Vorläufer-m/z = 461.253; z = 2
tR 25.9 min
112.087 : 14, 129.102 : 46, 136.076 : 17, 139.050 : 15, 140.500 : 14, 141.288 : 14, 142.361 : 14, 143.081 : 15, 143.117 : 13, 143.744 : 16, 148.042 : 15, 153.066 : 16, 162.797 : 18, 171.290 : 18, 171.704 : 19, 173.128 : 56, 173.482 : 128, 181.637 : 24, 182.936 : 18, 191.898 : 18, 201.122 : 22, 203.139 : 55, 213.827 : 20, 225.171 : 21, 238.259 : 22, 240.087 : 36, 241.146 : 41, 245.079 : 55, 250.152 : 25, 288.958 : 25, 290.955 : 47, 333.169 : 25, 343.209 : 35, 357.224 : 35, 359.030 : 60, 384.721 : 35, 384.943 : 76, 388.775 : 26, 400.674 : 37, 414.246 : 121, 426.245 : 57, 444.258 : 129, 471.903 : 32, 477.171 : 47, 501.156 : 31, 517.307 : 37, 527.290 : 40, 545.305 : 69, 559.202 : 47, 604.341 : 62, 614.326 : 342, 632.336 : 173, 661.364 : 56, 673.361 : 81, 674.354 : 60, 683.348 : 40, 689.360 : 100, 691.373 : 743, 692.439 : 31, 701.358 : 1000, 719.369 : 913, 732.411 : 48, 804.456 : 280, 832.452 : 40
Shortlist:
* RLSSTSSLA - confident
Modified residues: none; From protein: Protein ECT2 (ECT2, Q9H8V3)
Peaks accounted for: 112.087 -> immonium R-NH3 | 173.128 -> int(LS-CO) | 201.122 -> int(LS) | 203.139 -> y2 | 357.224 -> b3 | 426.245 -> b4-H2O | 444.258 -> b4 | 517.307 -> a5 | 527.290 -> b5-H2O | 545.305 -> b5 | 604.341 -> a6 | 614.326 -> b6-H2O | 632.336 -> b6 | 691.373 -> a7 | 701.358 -> b7-H2O | 719.369 -> b7 | 804.456 -> a8 | 832.452 -> b8

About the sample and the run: The sample derives from Homo sapiens. Recorded for this sample: run type: fraction series; strain: SK-N-MC expressing HLA-A*02:01; material: cells; health: Ewing sarcoma; treatment: untreated; extract: HLA class I peptides (bb7.2 immunoprecipitation); fraction: 10. The peptides were measured without protease digestion. Data acquired on Orbitrap Fusion.